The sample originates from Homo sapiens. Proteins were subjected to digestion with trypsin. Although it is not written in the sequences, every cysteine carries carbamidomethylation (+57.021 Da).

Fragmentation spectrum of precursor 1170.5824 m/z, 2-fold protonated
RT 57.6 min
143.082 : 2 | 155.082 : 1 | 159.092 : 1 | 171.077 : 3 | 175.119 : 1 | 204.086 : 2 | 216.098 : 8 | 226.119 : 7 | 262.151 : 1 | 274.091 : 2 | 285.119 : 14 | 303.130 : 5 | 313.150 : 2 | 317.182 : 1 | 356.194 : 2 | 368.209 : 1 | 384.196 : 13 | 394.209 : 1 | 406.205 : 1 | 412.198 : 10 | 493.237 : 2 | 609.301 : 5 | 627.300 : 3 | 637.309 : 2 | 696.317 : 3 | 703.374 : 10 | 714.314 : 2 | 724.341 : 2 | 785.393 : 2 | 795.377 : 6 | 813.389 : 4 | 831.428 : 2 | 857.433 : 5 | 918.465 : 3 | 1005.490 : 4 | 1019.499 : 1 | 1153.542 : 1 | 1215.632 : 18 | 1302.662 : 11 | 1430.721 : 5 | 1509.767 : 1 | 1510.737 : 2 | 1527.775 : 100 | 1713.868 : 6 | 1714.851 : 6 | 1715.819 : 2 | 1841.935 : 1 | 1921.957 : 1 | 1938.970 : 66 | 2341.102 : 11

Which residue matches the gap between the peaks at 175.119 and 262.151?
The gap amounts to 87.032; the matching residue is serine (S) at residue mass 87.032.

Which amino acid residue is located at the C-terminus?
That is arginine (R).

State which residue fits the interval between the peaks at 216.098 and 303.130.
gap=87.032; residue=serine (S); residue mass=87.032

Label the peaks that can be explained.
y1 +R = 175.119 | y2 +S = 262.151 | y4 +GS = 406.205 | y5 +S = 493.237 | y7 +PL = 703.374 | y8 +Q = 831.428 | y9 +S = 918.465 | y10 +S = 1005.490 | y12 +PL = 1215.632 | y13 +S = 1302.662 | y15 +GA = 1430.721 | y16 +P = 1527.775 | y17 +W = 1713.868 | y17^2+ = 857.433 | y20 +PGA = 1938.970 | b2 +SQ = 216.098 | b3 +S = 303.130 | b8 = 813.389 | y16-18 = 1509.767 | y20-17 = 1921.957 | b3-18 = 285.119 | b7-18 = 609.301 | b8-18 = 795.377 | a8 = 785.393 | internal PG = 155.082 | internal QP = 226.119 | internal SQP = 313.150 | internal PGAW = 412.198 | imm W = 159.092

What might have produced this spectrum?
{"SQSVPGAWPGASPLSSQPLSGSSR": "secure, 99%"}